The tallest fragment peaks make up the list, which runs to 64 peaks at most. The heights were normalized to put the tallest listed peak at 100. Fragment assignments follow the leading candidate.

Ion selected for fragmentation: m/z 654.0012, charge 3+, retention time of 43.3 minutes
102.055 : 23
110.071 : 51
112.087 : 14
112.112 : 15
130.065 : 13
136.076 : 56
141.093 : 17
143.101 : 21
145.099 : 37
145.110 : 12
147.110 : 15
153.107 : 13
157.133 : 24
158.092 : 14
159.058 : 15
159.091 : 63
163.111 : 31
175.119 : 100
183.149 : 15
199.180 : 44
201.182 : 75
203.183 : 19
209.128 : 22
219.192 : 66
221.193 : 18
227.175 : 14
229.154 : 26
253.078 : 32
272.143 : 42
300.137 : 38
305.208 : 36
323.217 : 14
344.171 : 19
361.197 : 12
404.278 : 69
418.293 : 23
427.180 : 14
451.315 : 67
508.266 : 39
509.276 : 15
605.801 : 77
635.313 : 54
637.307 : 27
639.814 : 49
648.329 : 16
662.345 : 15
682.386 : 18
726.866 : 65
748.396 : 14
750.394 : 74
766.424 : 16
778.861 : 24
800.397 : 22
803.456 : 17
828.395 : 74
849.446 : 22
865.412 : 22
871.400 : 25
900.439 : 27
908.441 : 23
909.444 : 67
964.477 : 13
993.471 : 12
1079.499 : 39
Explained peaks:
* 102.055 = imm E
* 112.087 = imm R-NH3
* 136.076 = imm Y
* 158.092 = y1-NH3+
* 159.091 = imm W
* 175.119 = y1+
* 344.171 = y2-NH3+
* 361.197 = y2+
* 404.278 = b1+
* 508.266 = y3+
* 605.801 = b7++
* 637.307 = y4+
* 639.814 = y9++
* 648.329 = precursor-NH3+++
* 662.345 = b8++
* 726.866 = b9++
* 750.394 = y5+
* 778.861 = y11++
* 800.397 = b10++
* 865.412 = y6+
* 993.471 = y7+
Assignment: [+304.2054]-VYDREQDIEFWR [99%]
Molecular formula: C82[13C]7H130N23[15N]O26; Calculated monoisotopic mass: 1958.9793 Da; Error: +1.2 ppm; Matched intensity: 39%; Precursor neutral mass: 1958.982 Da; Order not shown by the fragments: Y2-D3, R4-E5

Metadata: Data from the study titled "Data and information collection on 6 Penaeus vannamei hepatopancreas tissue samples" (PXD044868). Derived from Penaeus vannamei. The digesting enzyme was trypsin. The mass spectrometer was Q Exactive HF.